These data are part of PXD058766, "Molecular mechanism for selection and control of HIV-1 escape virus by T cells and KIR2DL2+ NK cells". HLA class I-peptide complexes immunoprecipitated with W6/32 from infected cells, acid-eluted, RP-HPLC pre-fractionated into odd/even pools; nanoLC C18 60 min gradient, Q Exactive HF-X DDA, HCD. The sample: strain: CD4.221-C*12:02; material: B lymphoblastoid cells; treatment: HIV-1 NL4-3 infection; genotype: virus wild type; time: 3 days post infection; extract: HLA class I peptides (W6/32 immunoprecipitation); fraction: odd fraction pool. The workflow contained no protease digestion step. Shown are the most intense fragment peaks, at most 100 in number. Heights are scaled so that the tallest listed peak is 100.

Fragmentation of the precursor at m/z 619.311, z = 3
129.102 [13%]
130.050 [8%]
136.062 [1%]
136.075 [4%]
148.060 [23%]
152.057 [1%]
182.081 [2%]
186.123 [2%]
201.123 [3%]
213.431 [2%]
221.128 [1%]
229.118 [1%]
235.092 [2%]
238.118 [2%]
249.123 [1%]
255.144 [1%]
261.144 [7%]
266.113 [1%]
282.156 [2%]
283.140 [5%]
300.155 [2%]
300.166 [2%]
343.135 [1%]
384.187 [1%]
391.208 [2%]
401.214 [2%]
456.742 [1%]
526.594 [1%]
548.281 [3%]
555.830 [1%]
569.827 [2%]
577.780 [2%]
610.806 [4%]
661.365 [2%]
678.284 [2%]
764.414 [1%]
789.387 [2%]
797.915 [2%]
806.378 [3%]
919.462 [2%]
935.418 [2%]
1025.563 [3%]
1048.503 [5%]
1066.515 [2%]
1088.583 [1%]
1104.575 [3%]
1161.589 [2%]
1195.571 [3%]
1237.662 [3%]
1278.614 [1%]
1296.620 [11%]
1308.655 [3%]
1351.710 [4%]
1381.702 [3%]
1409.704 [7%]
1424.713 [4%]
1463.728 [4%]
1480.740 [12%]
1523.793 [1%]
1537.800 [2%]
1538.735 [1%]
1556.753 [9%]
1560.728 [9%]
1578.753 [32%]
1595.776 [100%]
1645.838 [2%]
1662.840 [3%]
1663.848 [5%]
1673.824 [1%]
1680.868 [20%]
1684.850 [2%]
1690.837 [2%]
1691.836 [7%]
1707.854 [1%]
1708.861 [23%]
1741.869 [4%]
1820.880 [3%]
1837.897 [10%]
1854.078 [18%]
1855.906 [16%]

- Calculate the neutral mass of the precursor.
  It comes to 1854.911 Da, via (m/z − 1.00728) × 3.

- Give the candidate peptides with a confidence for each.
  NGKTFLEKRYNEDLE
How sure: very strong
Could also be: none

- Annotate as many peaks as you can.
  - b13, 1595.776
- b13-NH3, 1578.753
- b14, 1708.861
- y1, 148.060
- a14, 1680.868
- p, 1855.906
- b12, 1480.740
- y12, 1556.753
- y1-H2O, 130.050
- y2, 261.144
- b14-NH3, 1691.836
- b3-NH3, 283.140
- y8-H2O, 1048.503
- y14, 1741.869
- b11, 1351.710
- b12-NH3, 1463.728
- Y immonium, 136.075
- b10, 1237.662
- int DL-CO, 201.123
- b5, 548.281
- b6, 661.365
- int GK, 186.123
- b13-H2O²⁺, 789.387
- b14-H2O, 1690.837
- y8, 1066.515
- y13, 1684.850
- b4, 401.214
- b3-H2O, 282.156
- b3, 300.166
- int TF, 249.123
- int DL, 229.118
- y12-H2O, 1538.735
- b4-NH3, 384.187
- int TF-CO, 221.128

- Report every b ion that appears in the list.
  b3, b4, b5, b6, b10, b11, b12, b13 and b14.

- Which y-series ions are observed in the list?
  y1, y2, y8, y12, y13 and y14.

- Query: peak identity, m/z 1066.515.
  m/z 1066.515 represents y8, namely the last 8 residues (KRYNEDLE), charge 1+.